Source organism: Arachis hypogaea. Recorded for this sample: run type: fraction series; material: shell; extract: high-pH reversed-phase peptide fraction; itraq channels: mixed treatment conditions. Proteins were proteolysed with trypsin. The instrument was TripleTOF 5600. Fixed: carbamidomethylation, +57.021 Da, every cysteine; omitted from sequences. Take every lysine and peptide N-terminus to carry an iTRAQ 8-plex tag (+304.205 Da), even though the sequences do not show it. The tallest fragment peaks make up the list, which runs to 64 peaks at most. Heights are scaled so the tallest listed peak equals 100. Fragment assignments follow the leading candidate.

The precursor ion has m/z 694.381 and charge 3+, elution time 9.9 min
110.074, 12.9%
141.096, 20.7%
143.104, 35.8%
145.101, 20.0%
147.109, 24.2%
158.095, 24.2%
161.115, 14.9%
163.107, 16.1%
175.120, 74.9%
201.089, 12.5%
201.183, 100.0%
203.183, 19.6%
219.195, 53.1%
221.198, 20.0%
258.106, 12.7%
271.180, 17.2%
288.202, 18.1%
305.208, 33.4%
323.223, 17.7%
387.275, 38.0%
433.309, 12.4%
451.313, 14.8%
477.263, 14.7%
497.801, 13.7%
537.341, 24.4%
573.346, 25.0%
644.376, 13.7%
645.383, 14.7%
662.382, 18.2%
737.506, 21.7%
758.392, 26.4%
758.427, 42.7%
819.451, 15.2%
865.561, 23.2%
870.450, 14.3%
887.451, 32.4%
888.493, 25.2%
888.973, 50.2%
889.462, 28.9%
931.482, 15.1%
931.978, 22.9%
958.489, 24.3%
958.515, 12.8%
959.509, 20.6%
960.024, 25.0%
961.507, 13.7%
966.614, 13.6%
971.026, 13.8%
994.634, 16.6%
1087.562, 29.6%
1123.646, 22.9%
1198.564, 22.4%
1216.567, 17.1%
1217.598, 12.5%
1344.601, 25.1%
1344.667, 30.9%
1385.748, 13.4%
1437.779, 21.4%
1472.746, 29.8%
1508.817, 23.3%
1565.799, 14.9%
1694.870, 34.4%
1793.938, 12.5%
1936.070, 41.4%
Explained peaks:
* 175.120 = y1
* 288.202 = y2
* 387.275 = y3
* 573.346 = y5
* 644.376 = y6
* 758.427 = y7
* 887.451 = y8
* 958.489 = y9
* 1216.567 = y11
* 737.506 = b1
* 865.561 = b2
* 994.634 = b3
* 1123.646 = b4
* 662.382 = b6^2+
* 1437.779 = b7
* 1508.817 = b8
* 1694.870 = b10
* 1793.938 = b11
* 158.095 = y1-NH3
* 271.180 = y2-NH3
* 1198.564 = y11-H2O
* 888.973 = b11-NH3^2+
* 966.614 = a3
* 258.106 = int. AGE
Best match: KQEEAENAGEVLR (0.99)
Modified residues: only the fixed ones; Formula: C74[13C]14H149N25[15N]2O30; Calculated monoisotopic mass: 2080.1374 Da; Intensity explained: 40%; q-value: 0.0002; Precursor neutral mass: 2080.121 Da